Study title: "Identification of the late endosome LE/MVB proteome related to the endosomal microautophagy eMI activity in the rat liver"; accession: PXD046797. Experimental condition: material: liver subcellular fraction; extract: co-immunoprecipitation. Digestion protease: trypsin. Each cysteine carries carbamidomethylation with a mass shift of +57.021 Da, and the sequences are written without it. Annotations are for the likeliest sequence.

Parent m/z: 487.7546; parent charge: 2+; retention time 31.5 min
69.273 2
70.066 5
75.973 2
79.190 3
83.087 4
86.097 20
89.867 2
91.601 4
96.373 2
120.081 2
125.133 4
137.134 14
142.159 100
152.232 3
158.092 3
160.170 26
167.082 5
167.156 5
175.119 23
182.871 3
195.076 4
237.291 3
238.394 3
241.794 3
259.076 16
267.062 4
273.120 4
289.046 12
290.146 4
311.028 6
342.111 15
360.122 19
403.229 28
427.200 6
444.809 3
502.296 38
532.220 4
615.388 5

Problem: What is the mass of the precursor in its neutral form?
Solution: 973.495 Da. Working: subtract the proton mass 1.00728 from the m/z, then multiply by 2.

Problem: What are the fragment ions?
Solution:
175.119,y1
290.146,y2
403.229,y3
502.296,y4
615.388,y5
259.076,b2
360.122,b3
158.092,y1-NH3
273.120,y2-NH3
195.076,b2-CH4SO
342.111,b3-H2O
86.097,Imm-L/I

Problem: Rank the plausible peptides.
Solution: [-17.0265]-QM[+15.9949]TLVLDR (0.99)

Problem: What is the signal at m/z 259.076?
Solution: The peak at m/z 259.076 is assigned to b2, which represents the first 2 residues (QM), charge 1+.

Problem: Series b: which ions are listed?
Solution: b2 and b3.

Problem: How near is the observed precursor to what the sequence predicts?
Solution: Expected m/z 487.7524; deviation +4.5 ppm.